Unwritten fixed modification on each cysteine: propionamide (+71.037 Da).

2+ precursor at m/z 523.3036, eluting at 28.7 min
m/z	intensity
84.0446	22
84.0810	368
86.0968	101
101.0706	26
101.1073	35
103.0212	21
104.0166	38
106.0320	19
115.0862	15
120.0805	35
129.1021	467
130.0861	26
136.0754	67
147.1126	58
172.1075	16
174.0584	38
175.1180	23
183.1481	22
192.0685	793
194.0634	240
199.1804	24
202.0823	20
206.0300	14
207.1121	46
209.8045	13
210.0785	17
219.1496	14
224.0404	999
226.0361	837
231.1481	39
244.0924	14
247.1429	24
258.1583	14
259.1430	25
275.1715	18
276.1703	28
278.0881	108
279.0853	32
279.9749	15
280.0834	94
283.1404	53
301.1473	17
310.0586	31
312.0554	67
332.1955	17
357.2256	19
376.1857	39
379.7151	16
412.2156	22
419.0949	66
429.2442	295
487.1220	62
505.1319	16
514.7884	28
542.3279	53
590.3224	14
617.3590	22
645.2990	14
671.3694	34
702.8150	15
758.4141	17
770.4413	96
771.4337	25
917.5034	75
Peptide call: KFVEIPGQK
Probability: 99%
Modifications: none
Molecular formula: C49H80N12O13
Monoisotopic mass: 1044.5968 Da
Precursor mass error: -3.9 ppm
Share of listed intensity explained: 32%
Cleavages seen: 8 of 8
Protein: Lupus La protein homolog (Ssb, P32067)
Residues: 166-174
Precursor neutral mass: 1044.593 Da
Stretches of unproven order: none
Matched peaks:
84.0446	22	imm E-H2O
84.0810	368	imm K-NH3
86.0968	101	imm L/I
101.0706	26	imm Q
101.1073	35	a1
103.0212	21	none
104.0166	38	none
106.0320	19	none
115.0862	15	none
120.0805	35	imm F
129.1021	467	y1-H2O
130.0861	26	y1-NH3
136.0754	67	none
147.1126	58	y1
172.1075	16	none
174.0584	38	none
175.1180	23	none
183.1481	22	none
192.0685	793	none
194.0634	240	none
199.1804	24	none
202.0823	20	none
206.0300	14	none
207.1121	46	none
209.8045	13	none
210.0785	17	none
219.1496	14	none
224.0404	999	none
226.0361	837	none
231.1481	39	none
244.0924	14	none
247.1429	24	none
258.1583	14	b2-H2O
259.1430	25	b2-NH3
275.1715	18	y2
276.1703	28	b2
278.0881	108	none
279.0853	32	none
279.9749	15	none
280.0834	94	none
283.1404	53	none
301.1473	17	none
310.0586	31	none
312.0554	67	none
332.1955	17	y3
357.2256	19	b3-H2O
376.1857	39	none
379.7151	16	none
412.2156	22	y4-NH3
419.0949	66	none
429.2442	295	y4
487.1220	62	none
505.1319	16	none
514.7884	28	precursor-NH3^2
542.3279	53	y5
590.3224	14	none
617.3590	22	b5
645.2990	14	none
671.3694	34	y6
702.8150	15	none
758.4141	17	none
770.4413	96	y7
771.4337	25	b7
917.5034	75	y8

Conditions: Sample: Mus musculus. The study asks which proteins preferentially bind active ARHGAP36 isoform 2, a Gli-activating GAP-like protein. NIH-3T3 fibroblasts were retrovirally transduced with LAP-tagged wild-type or inactive L317P mutant ARHGAP36, and interactors were isolated by tandem affinity purification and compared by spectral counting. Sample conditions: strain: NIH-3T3; material: fibroblast cells; treatment: retroviral transduction of ARHGAP36-LAP; time: 24 hours after transduction; medium: DMEM with 10% calf serum; extract: LAP tandem affinity purification (anti-GFP and S-protein beads), on-bead digest. Protein digestion was performed with trypsin.